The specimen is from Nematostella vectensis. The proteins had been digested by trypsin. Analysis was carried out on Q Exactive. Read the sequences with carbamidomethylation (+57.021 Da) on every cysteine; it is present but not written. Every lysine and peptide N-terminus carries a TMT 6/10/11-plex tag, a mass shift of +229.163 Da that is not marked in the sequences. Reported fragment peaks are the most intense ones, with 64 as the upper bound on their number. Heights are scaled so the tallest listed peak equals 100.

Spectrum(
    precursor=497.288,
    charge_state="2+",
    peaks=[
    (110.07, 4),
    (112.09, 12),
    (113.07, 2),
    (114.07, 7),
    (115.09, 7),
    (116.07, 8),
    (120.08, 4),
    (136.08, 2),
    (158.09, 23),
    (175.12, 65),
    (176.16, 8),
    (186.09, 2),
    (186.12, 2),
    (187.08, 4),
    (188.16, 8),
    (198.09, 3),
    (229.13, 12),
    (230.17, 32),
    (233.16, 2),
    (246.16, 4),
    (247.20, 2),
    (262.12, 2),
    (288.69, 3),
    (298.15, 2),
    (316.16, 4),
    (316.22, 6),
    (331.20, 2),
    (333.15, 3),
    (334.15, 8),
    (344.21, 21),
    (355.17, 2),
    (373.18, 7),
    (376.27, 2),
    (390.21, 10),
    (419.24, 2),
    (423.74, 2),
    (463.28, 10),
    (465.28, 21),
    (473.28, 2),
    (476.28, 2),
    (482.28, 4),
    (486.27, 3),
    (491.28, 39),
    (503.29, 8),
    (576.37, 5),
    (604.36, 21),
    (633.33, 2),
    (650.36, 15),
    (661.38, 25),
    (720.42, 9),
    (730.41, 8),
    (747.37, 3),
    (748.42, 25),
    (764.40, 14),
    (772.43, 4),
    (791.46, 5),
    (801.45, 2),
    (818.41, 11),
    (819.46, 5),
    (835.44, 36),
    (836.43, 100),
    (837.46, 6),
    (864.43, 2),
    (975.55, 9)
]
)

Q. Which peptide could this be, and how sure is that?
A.
1. NFIGSAR - 0.99

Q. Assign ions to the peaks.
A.
* 112.09 = R-NH3 immonium
* 120.08 = F immonium
* 158.09 = y1-NH3
* 175.12 = y1
* 229.13 = y2-NH3
* 230.17 = intact tag
* 246.16 = y2
* 316.16 = y3-NH3
* 316.22 = a1
* 344.21 = b1
* 373.18 = y4-NH3
* 390.21 = y4
* 463.28 = a2
* 486.27 = y5-NH3
* 491.28 = b2
* 503.29 = y5
* 576.37 = a3
* 604.36 = b3
* 633.33 = y6-NH3
* 650.36 = y6
* 661.38 = b4
* 720.42 = a5
* 730.41 = b5-H2O
* 748.42 = b5
* 791.46 = a6
* 801.45 = b6-H2O
* 819.46 = b6

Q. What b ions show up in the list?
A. b1, b2, b3, b4, b5 and b6.

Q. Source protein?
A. Ig-like domain-containing protein (NEMVEDRAFT_v1g2183, A7T5G7), residues 67 to 73.

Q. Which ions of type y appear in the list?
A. y1, y2, y4, y5 and y6.

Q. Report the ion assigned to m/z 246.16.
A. m/z 246.16 represents y2, namely the last 2 residues (AR), charge 1+.